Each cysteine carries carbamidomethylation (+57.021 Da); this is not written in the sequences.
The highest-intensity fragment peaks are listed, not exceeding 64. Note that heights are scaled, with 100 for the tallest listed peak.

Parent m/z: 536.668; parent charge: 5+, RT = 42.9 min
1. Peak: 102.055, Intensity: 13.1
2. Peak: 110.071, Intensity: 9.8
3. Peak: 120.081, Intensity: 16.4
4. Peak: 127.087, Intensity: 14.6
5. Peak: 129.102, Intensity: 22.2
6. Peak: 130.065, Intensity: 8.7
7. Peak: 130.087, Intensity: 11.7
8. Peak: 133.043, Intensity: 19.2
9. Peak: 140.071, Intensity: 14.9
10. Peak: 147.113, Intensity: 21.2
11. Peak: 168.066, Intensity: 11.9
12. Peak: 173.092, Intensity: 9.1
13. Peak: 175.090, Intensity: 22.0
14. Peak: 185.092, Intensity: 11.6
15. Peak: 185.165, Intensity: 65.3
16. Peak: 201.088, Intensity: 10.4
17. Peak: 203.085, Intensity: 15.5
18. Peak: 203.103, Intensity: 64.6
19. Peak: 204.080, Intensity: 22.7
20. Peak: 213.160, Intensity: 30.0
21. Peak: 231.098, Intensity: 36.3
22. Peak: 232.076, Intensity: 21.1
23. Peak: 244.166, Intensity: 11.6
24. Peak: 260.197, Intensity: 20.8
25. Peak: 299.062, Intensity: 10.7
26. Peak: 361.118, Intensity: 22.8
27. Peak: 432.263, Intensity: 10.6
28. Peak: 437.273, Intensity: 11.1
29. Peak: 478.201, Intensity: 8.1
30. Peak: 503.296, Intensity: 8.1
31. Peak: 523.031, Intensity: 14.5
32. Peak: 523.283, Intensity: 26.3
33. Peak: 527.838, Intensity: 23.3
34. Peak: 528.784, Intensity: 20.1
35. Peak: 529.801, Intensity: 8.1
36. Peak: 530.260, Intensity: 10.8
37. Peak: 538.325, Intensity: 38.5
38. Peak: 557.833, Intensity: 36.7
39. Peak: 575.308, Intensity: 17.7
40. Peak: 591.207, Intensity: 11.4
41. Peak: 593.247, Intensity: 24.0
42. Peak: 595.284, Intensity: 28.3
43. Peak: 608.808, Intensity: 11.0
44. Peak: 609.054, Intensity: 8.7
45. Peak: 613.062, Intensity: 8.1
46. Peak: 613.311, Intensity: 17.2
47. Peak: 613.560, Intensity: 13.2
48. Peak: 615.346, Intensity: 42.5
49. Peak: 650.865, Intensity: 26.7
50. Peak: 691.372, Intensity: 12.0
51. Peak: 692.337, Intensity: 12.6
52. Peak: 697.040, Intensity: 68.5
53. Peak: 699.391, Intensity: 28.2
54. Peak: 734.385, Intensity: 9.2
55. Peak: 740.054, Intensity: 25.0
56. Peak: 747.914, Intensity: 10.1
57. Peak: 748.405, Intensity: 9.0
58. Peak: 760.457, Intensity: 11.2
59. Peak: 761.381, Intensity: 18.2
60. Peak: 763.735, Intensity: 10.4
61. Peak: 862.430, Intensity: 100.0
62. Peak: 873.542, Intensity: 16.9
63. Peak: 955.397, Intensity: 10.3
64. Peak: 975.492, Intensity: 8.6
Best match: TECAEPPRDEPPADGALKRAEELK
Estimated confidence: 90%
Lower-ranked matches: -
Chemical formula: C112H183N33O41S | Share of listed intensity explained: 42% | Taxon: Homo sapiens | Measured neutral mass: 2678.304 Da | Residues the ladder does not order: T1-E2, P6-E10, G15-E22
Annotation: 102.06 imm E | 129.10 y1-18 | 130.09 y1-17 | 133.04 imm C(cam) | 147.11 y1 | 203.10 a2 | 231.10 b2 | 260.20 y2 | 361.12 int ECA | 557.83 y10^2 | 591.21 b5 | 593.25 b10^2 | 595.28 int PPRDE | 615.35 y11^2 | 650.87 y12^2 | 692.34 int PPRDEP | 697.04 y19^3 | 699.39 y13^2 | 740.05 y20^3 | 747.91 y14^2 | 763.74 y21^3

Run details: Sample species: Homo sapiens. Sample conditions: extract: whole proteome; method: triplex SILAC (light/medium/heavy), basic reversed-phase fractionation, Q Exactive; silac mix: light DMSO, medium lenalidomide 1 uM, heavy lenalidomide 10 uM; fraction: 10. The peptides result from digestion with trypsin. Precursor fragmentation: HCD.